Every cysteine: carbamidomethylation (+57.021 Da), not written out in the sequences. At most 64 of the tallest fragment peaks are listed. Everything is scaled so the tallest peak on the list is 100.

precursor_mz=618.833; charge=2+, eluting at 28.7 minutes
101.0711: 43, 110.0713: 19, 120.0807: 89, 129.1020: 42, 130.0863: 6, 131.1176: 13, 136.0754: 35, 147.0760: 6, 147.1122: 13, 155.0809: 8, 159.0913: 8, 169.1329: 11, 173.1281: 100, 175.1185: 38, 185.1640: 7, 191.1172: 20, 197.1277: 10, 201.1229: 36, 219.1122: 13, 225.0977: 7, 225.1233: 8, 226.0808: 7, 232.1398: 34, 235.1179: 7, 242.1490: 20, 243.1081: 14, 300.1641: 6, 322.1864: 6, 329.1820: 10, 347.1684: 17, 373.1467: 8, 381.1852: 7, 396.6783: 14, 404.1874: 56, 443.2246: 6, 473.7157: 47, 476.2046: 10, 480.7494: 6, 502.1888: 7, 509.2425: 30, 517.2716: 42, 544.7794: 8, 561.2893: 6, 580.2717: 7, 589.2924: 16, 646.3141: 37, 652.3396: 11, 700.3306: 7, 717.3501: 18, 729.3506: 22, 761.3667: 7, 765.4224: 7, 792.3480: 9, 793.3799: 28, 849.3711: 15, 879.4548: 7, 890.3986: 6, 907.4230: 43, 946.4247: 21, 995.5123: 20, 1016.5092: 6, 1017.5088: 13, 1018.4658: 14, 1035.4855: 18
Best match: LQTEIYNSLR 0.90
Modified residues: none
Cleavages seen: 4 of 9
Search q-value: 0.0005
Neutral mass: 1235.651 Da
Stretches of unproven order: L1-Q2, T3-E4, Y6-L9
Explained peaks:
m/z 101.0711: immonium Q
m/z 136.0754: immonium Y
m/z 175.1185: y1
m/z 225.1233: b2-NH3
m/z 242.1490: b2
m/z 652.3396: y5
m/z 765.4224: y6
m/z 995.5123: y8
Probably mixed in: SGFPGPDEEFR (2+), giving y2 322.1864, y4 580.2717, y6 792.3480, y7 849.3711, y8 946.4247

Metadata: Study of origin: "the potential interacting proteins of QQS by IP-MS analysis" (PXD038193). Sample species: Arabidopsis thaliana. Proteins were proteolysed with trypsin. Setup: LTQ, HCD.